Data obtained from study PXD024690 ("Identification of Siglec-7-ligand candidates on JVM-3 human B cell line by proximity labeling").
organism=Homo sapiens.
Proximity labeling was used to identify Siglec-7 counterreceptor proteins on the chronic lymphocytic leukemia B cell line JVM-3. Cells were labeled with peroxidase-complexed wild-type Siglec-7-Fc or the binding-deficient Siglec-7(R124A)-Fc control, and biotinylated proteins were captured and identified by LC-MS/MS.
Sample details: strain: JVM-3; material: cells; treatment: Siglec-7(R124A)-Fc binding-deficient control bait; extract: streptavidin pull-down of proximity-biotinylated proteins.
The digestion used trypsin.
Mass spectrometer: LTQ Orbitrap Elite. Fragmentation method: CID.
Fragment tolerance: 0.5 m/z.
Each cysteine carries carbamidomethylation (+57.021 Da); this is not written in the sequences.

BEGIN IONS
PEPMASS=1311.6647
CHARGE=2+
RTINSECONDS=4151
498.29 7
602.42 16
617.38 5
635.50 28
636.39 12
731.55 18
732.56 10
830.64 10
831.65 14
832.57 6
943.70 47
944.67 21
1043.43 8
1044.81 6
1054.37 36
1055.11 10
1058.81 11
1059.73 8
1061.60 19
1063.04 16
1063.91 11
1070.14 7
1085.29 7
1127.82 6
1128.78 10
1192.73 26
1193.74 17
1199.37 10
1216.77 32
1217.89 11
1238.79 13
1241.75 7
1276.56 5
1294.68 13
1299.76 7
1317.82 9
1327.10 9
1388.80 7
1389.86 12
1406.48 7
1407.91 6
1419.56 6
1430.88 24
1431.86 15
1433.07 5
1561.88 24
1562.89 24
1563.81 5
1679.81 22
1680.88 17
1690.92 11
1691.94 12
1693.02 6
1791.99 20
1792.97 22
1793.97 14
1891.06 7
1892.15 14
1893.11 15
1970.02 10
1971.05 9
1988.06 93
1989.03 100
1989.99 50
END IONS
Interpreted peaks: b4 (498.29), y4 (602.42), b5-H2O (617.38), b5 (635.50), b5 M+1 (636.39), y5 (731.55), y6 (830.64), b7 or b15-H2O 2+ (831.65), y7 (943.70), y7 M+1 (944.67), y18-H2O 2+ (1054.37), y8 (1058.81), y8 M+1 (1059.73), b9 (1061.60), y19 2+ (1127.82), b10 (1192.73), b10 M+1 (1193.74), y10 (1216.77), y10 M+1 (1217.89), y11-H2O (1299.76), y11 (1317.82), b12-H2O (1388.80), b12-NH3 (1389.86), y12 (1430.88), y12 M+1 (1431.86), y13 (1561.88), y13 M+1 (1562.89), b15 (1679.81), b15 M+1 (1680.88), y14 (1690.92), y14 M+1 (1691.94), y15 (1791.99), y16 (1891.06), b17 (1892.15), b17 M+1 (1893.11), y17-H2O (1970.02), y17 (1988.06), y17 M+1 (1989.03)
First choice: [Formyl]-LQVEHPVTEMITGTDLVEWQLR (confidence 85%)
PTMs: formylation on the N-terminus; Elemental formula: C116H184N30O37S; Calculated monoisotopic mass: 2621.3159 Da; Matched intensity: 74%; Cleavages seen: 15 of 21; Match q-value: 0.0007; From protein: Methylcrotonoyl-CoA carboxylase subunit alpha, mitochondrial (MCCC1, Q96RQ3); Location: 340-361; Protein's organism: Homo sapiens; Neutral mass: 2621.315 Da; Residues the ladder does not order: L1-V3, G13-T14, W19-R22